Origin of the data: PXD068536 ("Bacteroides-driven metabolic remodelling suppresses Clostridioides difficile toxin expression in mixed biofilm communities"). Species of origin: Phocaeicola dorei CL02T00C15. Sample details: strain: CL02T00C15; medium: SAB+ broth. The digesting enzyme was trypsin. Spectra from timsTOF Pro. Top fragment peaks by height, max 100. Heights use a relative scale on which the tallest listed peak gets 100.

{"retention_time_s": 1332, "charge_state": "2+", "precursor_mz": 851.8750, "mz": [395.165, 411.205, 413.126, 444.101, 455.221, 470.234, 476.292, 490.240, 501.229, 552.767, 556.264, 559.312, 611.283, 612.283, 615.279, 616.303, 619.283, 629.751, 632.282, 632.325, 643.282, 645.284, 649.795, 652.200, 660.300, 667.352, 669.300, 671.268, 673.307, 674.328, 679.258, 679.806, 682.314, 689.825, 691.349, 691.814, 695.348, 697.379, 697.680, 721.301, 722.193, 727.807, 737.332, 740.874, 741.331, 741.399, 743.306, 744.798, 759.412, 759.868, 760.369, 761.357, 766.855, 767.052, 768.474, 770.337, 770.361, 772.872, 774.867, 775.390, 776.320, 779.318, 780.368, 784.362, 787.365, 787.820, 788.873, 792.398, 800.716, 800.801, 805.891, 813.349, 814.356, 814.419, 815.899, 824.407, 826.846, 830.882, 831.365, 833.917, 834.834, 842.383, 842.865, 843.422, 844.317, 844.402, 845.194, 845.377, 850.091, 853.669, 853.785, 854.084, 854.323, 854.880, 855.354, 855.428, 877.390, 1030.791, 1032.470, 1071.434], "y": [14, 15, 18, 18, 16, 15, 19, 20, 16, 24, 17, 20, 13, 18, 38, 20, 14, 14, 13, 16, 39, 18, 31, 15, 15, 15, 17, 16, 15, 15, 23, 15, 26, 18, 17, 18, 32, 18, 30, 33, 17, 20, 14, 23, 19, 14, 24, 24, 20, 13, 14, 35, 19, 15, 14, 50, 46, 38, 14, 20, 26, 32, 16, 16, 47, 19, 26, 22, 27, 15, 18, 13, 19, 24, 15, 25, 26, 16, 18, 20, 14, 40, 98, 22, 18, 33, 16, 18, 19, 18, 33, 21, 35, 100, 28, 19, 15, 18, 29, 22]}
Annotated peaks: 615.279 = y5-17 | 632.325 = y5 | 643.282 = a5 | 649.795 = y11^2 | 671.268 = b5 | 743.306 = b12^2 | 761.357 = y6 | 787.365 = y13^2 | 813.349 = b7 | 842.865 = precursor-18^2 | 1032.470 = y9 | 1071.434 = b9
What it could be:
1. EFQEHAAEEYNHAK: highly likely
Mods: none | Intensity explained: 18% | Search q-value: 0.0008